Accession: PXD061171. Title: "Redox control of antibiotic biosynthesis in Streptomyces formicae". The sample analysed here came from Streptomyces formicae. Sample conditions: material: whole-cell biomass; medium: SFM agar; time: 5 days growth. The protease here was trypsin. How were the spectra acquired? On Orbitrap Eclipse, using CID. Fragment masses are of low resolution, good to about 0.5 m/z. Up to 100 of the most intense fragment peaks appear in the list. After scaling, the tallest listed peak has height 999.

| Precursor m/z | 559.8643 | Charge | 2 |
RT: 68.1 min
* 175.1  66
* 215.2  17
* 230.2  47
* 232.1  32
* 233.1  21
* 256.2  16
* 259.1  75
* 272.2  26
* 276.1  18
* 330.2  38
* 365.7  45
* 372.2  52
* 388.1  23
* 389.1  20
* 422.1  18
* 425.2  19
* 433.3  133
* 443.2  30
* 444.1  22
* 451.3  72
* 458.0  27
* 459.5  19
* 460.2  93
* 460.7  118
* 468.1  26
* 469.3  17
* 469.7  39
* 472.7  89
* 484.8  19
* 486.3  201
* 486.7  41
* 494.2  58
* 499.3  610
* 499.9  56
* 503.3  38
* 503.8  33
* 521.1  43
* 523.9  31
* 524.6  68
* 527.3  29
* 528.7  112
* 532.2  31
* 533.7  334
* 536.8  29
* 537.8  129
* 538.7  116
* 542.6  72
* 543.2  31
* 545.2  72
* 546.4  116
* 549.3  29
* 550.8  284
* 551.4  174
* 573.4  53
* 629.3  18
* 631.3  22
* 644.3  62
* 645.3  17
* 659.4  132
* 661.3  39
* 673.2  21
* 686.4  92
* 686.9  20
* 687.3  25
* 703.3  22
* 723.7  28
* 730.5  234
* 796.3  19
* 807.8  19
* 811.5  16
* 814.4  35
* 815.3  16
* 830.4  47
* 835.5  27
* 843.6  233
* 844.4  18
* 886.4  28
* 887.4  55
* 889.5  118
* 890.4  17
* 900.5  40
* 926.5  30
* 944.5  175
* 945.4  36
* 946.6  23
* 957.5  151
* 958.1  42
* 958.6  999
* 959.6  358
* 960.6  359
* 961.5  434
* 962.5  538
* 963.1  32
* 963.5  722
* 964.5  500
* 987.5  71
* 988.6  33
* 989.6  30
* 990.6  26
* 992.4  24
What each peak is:
175.1,y1 +R
276.1,y2 +T
460.2,y4 +AL
573.4,y5 +I
686.4,y6 +L
433.3,b1 +(tmtpro)-Q
546.4,b2 +L
659.4,b3 +I
730.5,b4 +A
843.6,b5 +L
944.5,b6 +T
259.1,y2-NH3
372.2,y3-NH3
926.5,b6-H2O
550.8,p-H2O^2
844.4,b5 13C
945.4,b6 13C
Rank 1: (tmtpro)-QLIALTR
ID confidence: 50%
Also possible: (tmtpro)-QLLALTR 50%